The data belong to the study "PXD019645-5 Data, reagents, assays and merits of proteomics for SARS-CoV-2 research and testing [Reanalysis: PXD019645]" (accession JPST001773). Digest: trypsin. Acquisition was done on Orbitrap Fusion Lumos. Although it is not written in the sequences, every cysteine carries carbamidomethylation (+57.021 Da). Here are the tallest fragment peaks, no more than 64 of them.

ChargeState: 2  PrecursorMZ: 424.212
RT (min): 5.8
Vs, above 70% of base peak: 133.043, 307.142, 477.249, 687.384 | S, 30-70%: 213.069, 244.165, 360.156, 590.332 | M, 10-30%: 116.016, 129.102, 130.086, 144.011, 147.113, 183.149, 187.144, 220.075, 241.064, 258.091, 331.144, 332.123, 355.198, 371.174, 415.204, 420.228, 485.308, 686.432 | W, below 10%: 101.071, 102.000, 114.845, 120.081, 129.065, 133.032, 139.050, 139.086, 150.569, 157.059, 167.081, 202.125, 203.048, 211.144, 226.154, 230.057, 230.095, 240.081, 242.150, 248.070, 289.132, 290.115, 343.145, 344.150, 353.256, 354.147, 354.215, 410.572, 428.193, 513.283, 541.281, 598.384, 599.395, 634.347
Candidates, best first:
#1 CPLGLCK, probability 99%
PTMs: only the fixed ones | Chemical formula: C35H62N10O10S2 | Matched intensity: 59% | Backbone bonds with an ion: 6 of 6 | Neutral mass: 846.409 Da | Order taken from the database: none
Assignments: y1 147.113, y2 307.142, y3 420.228, y4 477.249, y5 590.332, y6 687.384, b2 258.091, b3 371.174, b4 428.193, b5 541.281, y1-H2O 129.102, y1-NH3 130.086, y2-H2O 289.132, y2-NH3 290.115, b2-H2O 240.081, a1 133.043, a2 230.095, a5 513.283, precursor-H2O++ 415.204, int. PL-CO 183.149, int. PL 211.144, int. GLC 331.144